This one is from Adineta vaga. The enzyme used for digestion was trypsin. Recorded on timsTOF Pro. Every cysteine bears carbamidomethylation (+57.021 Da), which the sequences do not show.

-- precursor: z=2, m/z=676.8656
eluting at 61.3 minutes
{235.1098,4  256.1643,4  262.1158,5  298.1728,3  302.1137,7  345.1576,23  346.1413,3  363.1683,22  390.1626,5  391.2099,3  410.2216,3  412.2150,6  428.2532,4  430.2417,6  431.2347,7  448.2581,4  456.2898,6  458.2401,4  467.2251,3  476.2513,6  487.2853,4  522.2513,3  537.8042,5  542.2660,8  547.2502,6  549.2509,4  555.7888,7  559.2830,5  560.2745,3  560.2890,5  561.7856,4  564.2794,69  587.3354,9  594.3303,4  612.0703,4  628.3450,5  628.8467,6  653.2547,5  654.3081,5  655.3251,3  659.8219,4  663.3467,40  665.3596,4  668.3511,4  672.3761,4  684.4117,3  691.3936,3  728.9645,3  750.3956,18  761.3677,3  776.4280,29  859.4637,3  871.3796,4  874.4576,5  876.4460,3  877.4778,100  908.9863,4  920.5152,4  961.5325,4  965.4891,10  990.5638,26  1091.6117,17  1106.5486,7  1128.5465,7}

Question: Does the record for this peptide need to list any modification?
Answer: Modifications to report: none.

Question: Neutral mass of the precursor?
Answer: 1351.717 Da, found by subtracting 1.00728 from the m/z and multiplying the difference by 2.

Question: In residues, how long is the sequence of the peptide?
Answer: The peptide is 11 residues long.

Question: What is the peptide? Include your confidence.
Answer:
1. FNTITIVPYER, probability 99%

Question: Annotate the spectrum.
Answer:
mz,ion
467.2251,y3 +YER
564.2794,y4 +P
663.3467,y5 +V
776.4280,y6 +I
877.4778,y7 +T
990.5638,y8 +I
1091.6117,y9 +T
262.1158,b2 +FN
363.1683,b3 +T
476.2513,b4 +I
547.2502,y4-NH3
859.4637,y7-H2O
430.2417,y7-H2O^2+
594.3303,y10-H2O^2+
345.1576,b3-H2O
346.1413,b3-NH3
458.2401,b4-H2O
559.2830,b5-H2O
560.2745,b5-NH3
672.3761,b6-H2O
448.2581,a4
668.3511,precursor-NH3^2+

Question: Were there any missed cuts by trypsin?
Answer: Count: 0.

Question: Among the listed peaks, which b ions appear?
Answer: b2, b3 and b4.

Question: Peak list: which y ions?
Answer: y3, y4, y5, y6, y7, y8 and y9.

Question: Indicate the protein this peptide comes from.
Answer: Uncharacterized protein (JYZ213_LOCUS28514, A0A819M9X6, Adineta steineri), residues 577 to 587 (shared; other genes: 3).